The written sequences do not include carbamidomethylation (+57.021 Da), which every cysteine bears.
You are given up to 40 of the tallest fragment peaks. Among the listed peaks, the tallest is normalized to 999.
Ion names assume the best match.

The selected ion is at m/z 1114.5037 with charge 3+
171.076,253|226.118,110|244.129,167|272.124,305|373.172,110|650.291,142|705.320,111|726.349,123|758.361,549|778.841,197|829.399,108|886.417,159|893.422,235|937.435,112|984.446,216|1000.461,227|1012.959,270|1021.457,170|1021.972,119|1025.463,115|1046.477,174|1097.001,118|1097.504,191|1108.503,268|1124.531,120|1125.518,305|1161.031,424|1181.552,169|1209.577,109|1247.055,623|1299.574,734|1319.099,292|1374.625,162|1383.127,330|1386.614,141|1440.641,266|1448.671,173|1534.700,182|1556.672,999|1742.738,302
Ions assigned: none made
Sequence: unidentified
Measured neutral mass: 3340.489 Da

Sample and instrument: The sample is from Homo sapiens. The study characterizes the extracellular matrix of primary liver cancers (hepatocellular carcinoma and cholangiocarcinoma) by decellularizing tumor and adjacent liver tissue and profiling the matrix proteome, alongside mechanical testing. Tumor and adjacent non-tumor matrix scaffolds from patients were analyzed by label-free proteomics, some with repeat injections. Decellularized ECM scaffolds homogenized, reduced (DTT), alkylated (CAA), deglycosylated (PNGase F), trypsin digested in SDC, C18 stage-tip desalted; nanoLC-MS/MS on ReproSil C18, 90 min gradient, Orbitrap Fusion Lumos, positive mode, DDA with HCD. The digesting enzyme was trypsin. The spectra come from Orbitrap Fusion Lumos, and fragmentation was by HCD.